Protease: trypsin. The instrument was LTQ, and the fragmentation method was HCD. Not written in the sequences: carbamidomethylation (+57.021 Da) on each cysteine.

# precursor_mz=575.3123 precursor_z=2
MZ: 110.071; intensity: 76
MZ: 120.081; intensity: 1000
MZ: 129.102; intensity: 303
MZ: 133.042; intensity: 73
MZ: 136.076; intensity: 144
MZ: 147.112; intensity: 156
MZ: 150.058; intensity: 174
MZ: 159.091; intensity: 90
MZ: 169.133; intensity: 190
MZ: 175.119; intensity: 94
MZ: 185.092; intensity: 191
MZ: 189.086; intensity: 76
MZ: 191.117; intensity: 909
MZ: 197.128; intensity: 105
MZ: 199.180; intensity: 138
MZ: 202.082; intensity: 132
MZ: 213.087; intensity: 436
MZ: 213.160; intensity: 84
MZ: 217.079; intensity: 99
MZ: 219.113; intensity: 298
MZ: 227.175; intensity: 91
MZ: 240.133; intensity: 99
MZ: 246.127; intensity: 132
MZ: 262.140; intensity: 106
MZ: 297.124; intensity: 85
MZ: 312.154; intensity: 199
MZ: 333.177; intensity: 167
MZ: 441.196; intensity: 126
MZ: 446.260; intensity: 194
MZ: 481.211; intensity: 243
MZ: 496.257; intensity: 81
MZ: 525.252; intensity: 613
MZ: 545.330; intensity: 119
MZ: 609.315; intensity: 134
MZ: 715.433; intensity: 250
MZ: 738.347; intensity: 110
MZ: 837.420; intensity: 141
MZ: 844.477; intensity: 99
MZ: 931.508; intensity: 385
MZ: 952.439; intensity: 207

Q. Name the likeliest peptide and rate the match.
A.
1) AFSEGLVLADK (99%)

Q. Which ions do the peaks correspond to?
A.
120.08	imm(F)
129.10	y1-H2O
147.11	y1
189.09	int. SE-CO
191.12	a2
213.16	int. LV
217.08	int. SE
219.11	b2
262.14	y2
333.18	y3
446.26	y4
545.33	y5
715.43	y7
844.48	y8
931.51	y9

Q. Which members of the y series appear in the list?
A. y1, y2, y3, y4, y5, y7, y8 and y9.

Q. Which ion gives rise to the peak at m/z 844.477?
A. The peak at m/z 844.477 is y8: the last 8 residues (EGLVLADK), charge 1+.

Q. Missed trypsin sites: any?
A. No.